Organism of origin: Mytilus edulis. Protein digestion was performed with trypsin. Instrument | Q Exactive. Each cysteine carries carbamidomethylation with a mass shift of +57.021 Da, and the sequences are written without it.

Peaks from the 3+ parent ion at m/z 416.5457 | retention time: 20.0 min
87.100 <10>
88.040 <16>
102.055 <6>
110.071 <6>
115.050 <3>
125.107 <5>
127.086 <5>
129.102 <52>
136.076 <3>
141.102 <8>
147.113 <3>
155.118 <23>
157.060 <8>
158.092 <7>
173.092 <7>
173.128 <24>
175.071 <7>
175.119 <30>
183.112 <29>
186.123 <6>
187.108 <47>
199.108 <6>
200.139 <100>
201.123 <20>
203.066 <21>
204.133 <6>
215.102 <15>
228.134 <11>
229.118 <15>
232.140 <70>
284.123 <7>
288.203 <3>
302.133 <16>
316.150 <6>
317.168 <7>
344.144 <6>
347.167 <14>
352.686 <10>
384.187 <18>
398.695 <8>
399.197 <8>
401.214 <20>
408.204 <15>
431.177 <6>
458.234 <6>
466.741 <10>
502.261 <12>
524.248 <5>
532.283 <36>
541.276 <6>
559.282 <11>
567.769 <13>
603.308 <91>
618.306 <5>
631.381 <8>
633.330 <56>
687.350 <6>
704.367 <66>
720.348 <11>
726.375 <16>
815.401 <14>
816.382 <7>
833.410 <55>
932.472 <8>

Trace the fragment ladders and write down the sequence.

Converting the precursor at m/z 416.5457 (3+) to neutral mass gives 1246.615 Da.

y fragments, read from the C-terminus, starting with one water and one proton (19.018):
y1 175.119: +156.101 = R
y2 232.140: +57.021 = G
y3 347.167: +115.027 = D
y5 532.283: +185.116 = a gap that could be G + K
y6 633.330: +101.047 = T
y7 704.367: +71.037 = A
y8 833.410: +129.043 = E
y9 932.472: +99.062 = V
Remaining mass between the last y ion and MH+: 315.15 = residues not identified by this step

The b ions, taken from the N-terminus, build up from a proton (1.007):
b2 201.123: +200.116 = a gap that could be L/I + S, or T + V
b3 316.150: +115.027 = D

What the steps support is <200.116>DVEAT<185.116>DGR; they leave the rest open.

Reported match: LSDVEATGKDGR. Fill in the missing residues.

200.116 = LS (calculated 200.116)
185.116 = GK (calculated 185.116)
Calculated mass 1246.615 Da; observed 1246.615 Da.

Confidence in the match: near certain
Interpreted peaks:
mz,ion
232.14,y2
704.37,y7
633.33,y6
833.41,y8
187.11,int(DV-CO)
532.28,y5
175.12,y1
183.11,b2-H2O
173.13,a2
203.07,int(SD)
201.12,b2
302.13,int(SDV)
88.04,immonium D
408.20,y8-H2O++
215.10,int(DV)
229.12,int(VE)
347.17,y3
815.40,y8-H2O
567.77,y11++
352.69,y7++
466.74,y9++
932.47,y9
317.17,y6++
158.09,y1-NH3
175.07,int(SD-CO)
816.38,y8-NH3
173.09,int(AT)
284.12,int(SDV-H2O)
344.14,int(DVE)
102.06,immonium E
458.23,y4-NH3
186.12,int(GK)
316.15,b3
431.18,int(SDVE)